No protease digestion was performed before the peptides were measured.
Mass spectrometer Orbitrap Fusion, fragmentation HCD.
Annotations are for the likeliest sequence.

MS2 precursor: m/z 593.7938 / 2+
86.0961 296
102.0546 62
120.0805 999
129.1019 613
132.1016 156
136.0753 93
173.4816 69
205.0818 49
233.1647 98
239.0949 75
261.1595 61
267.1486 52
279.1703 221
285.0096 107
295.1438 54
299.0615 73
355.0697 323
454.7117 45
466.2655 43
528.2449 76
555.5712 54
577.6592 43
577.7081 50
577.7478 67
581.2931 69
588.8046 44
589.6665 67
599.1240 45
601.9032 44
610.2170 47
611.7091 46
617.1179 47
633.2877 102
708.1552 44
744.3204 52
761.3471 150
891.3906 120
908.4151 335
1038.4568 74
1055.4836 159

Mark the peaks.
132.1016 is y_1 +L; 279.1703 is y_2 +F; 261.1595 is b_2 +FL; 633.2877 is b_5 +ENE; 761.3471 is b_6 +Q; 908.4151 is b_7 +F; 1055.4836 is b_8 +F; 744.3204 is b_6-NH3; 891.3906 is b_7-NH3; 1038.4568 is b_8-NH3; 233.1647 is a_2; 267.1486 is FF-CO internal; 295.1438 is FF internal; 86.0961 is imm. L/I; 102.0546 is imm. E; 120.0805 is imm. F

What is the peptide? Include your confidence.
* FLENEQFFL (prob. 99%)

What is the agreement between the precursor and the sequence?
That is an error of +2.0 ppm, since the calculated m/z is 593.7926.

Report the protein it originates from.
Fas-binding factor 1 (FBF1, Q8TES7), residues 1110 to 1118.

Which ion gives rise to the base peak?
The identity of the m/z 120.0805 peak is imm. F: the immonium ion of phenylalanine.

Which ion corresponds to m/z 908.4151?
The ion observed at m/z 908.4151 is b_7. It represents the first 7 residues (FLENEQF), charge 1+.